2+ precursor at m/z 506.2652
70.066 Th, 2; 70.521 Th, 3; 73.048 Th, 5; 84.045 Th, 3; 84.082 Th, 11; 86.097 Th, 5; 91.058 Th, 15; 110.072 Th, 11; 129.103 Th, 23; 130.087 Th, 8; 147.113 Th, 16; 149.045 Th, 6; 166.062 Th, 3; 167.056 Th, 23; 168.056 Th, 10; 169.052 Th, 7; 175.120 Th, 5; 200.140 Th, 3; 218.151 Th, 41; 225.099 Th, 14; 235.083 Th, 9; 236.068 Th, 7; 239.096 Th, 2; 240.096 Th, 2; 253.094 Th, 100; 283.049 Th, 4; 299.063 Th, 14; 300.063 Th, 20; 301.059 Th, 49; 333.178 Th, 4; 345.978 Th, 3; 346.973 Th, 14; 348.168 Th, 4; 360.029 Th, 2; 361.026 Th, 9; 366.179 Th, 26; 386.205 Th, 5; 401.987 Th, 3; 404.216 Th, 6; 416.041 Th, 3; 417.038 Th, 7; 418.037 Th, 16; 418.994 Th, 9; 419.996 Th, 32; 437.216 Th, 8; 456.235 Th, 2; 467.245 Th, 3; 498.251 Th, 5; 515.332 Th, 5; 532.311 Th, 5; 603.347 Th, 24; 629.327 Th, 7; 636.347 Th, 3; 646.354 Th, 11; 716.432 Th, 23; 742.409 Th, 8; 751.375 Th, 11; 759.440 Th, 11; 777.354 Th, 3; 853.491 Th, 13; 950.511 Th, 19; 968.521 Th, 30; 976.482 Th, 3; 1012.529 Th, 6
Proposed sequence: DHIAK(carb)ADAK
Est. probability: 0.85
Other possibilities: none close
PTMs: carbamylation on K5; Molecular formula: C42H70N14O15; Calculated monoisotopic mass: 1010.5145 Da; Cleavages seen: 7 of 8; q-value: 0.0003; Taxon: Enterobacter cloacae; Residues whose order the peaks leave open: D1-H2
Annotated peaks:
* 147.113 = y1
* 218.151 = y2
* 333.178 = y3
* 404.216 = y4
* 646.354 = y6
* 759.440 = y7
* 253.094 = b2
* 366.179 = b3
* 437.216 = b4
* 129.103 = y1-H2O
* 130.087 = y1-NH3
* 200.140 = y2-H2O
* 386.205 = y4-H2O
* 629.327 = y6-NH3
* 742.409 = y7-NH3
* 235.083 = b2-H2O
* 348.168 = b3-H2O
* 777.354 = b7-NH3
* 225.099 = a2
* 84.082 = immonium K-NH3
* 86.097 = immonium L/I
* 110.072 = immonium H

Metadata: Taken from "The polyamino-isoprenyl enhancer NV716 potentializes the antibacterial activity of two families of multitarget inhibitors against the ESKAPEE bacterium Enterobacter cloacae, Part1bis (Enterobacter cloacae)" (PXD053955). Source organism: Enterobacter cloacae. Sample conditions: strain: ATCC 23355; material: cell lysate; extract: streptavidin enrichment of click-labelled proteins. Digested with trypsin. Acquired on Q Exactive Plus. Charge deconvolution was applied to those fragments whose charge was readable.